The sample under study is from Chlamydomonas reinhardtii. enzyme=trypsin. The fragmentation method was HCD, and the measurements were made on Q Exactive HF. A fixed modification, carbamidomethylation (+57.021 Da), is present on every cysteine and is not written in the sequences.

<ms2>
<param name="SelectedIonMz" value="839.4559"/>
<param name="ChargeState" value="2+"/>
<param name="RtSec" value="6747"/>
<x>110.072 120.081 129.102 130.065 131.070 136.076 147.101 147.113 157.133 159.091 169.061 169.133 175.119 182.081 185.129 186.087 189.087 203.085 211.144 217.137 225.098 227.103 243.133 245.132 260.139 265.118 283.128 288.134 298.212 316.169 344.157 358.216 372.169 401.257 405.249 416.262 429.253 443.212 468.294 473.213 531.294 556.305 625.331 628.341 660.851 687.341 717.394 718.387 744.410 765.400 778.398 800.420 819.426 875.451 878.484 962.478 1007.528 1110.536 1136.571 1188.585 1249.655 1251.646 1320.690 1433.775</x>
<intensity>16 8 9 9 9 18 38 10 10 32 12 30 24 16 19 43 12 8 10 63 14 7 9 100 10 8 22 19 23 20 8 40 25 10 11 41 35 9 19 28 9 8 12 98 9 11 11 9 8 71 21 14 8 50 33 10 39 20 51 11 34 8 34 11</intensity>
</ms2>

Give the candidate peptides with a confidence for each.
{"LMIALEEIHPDQLR": "99%"}

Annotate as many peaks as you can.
{"y1+": 175.119, "y3+": 416.262, "y4+": 531.294, "y5+": 628.341, "y6+": 765.400, "y7+": 878.484, "y8+": 1007.528, "y9+": 1136.571, "y10+": 1249.655, "y10++": 625.331, "y11+": 1320.690, "y11++": 660.851, "y12+": 1433.775, "y12++": 717.394, "b2+": 245.132, "b3+": 358.216, "b4+": 429.253, "b7+": 800.420, "b12-NH3++": 687.341, "a2+": 217.137, "a4+": 401.257, "IA-CO internal": 157.133, "IA internal": 185.129, "LE internal": 243.133, "IAL internal": 298.212, "MIA internal": 316.169, "ALEE internal": 443.212, "imm(H)": 110.072}